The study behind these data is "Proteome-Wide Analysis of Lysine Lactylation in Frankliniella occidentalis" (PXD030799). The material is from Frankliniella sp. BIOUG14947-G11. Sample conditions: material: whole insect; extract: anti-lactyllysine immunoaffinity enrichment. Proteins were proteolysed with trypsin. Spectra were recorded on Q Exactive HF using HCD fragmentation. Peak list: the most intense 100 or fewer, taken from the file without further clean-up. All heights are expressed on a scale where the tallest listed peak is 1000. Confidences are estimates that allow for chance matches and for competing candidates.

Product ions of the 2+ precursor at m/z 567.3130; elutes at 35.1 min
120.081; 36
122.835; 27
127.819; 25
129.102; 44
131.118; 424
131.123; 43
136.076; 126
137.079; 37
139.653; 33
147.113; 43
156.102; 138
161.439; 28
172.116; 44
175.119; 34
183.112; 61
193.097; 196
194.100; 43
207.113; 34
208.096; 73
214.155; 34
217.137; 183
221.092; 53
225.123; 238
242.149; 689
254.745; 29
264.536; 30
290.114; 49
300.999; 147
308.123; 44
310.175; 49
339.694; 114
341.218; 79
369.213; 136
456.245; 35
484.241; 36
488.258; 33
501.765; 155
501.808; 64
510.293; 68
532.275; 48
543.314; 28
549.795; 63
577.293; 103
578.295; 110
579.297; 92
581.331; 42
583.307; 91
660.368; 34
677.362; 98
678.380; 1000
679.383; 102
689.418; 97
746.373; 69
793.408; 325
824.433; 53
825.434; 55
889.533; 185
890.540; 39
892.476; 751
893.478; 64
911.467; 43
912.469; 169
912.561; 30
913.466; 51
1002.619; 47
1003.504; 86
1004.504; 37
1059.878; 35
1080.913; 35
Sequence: LQVDPAK[+72.0211]YK
Estimated probability: 90%
Modifications: lactylation on K7
Elemental formula: C52H84N12O16
Error: -1.2 ppm
Matched intensity: 56%
Residues whose order the peaks leave open: L1-Q2
Marked peaks: y1+ at 147.113 | y2+ at 310.175 | y3+ at 510.293 | y4+ at 581.331 | y5+ at 678.380 | y5++ at 339.694 | y6+ at 793.408 | y7+ at 892.476 | b2+ at 242.149 | b3+ at 341.218 | b4+ at 456.245 | y1-H2O+ at 129.102 | y8-NH3+ at 1003.504 | y8-H2O++ at 501.765 | b2-NH3+ at 225.123 | a2+ at 214.155 | int(PAK[+72.0211]) at 369.213 | int(DPAK[+72.0211]) at 484.241 | int(PAK[+72.0211]Y) at 532.275 | immonium Y at 136.076 | immonium Y isotope at 137.079 | y5+ isotope at 679.383 | y7+ isotope at 893.478 | y8-NH3+ isotope at 1004.504